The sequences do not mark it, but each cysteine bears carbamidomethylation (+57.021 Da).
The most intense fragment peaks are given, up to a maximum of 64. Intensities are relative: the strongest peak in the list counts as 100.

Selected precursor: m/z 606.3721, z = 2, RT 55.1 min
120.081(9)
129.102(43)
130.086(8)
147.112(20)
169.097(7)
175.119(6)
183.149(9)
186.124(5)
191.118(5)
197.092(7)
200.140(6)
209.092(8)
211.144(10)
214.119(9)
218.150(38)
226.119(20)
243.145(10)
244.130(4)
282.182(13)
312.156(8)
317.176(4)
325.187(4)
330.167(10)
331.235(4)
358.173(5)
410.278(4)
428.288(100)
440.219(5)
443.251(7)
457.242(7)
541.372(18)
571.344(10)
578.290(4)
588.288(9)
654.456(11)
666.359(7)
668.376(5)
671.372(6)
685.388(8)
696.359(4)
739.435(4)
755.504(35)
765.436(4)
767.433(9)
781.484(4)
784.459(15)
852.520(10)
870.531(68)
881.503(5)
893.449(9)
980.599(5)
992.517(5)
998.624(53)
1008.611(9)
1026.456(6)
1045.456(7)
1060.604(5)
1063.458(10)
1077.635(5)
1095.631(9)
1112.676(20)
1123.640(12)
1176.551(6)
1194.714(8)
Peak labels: y(1)-H2O+ 129.10 | y(1)-NH3+ 130.09 | y(1)+ 147.11 | int. LP-CO 183.15 | a(2)+ 186.12 | b(2)-NH3+ 197.09 | y(2)-H2O+ 200.14 | int. LP 211.14 | b(2)+ 214.12 | y(2)+ 218.15 | int. NK 243.15 | int. KD 244.13 | int. PIA 282.18 | int. DTL-H2O 312.16 | b(3)-NH3+ 325.19 | int. DTL 330.17 | y(3)+ 331.24 | int. NKD 358.17 | y(4)-H2O+ 410.28 | y(4)+ 428.29 | b(4)-NH3+ 440.22 | int. DTLL 443.25 | b(4)+ 457.24 | y(5)+ 541.37 | y(6)+ 654.46 | b(6)+ 671.37 | y(7)+ 755.50 | b(7)-NH3+ 767.43 | b(7)+ 784.46 | y(8)-H2O+ 852.52 | y(8)+ 870.53 | b(8)+ 881.50 | y(9)+ 998.62 | y(10)-NH3+ 1095.63 | y(10)+ 1112.68
Putative peptide: VNKDTLLPIAK
Est. probability: 99%
Lower-ranked matches: none found
Theoretical neutral mass: 1210.7285 Da; Precursor error: +0.9 ppm; Bonds covered: 10 of 10

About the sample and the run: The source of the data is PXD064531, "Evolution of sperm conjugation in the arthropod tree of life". The sample: organism: Cuerna striata; material: spermatostyles (pooled from several males); extract: SDS-PAGE gel slice, in-gel tryptic digest; fraction: gel slice 3. The digestion used trypsin. Spectra from Orbitrap Fusion Lumos.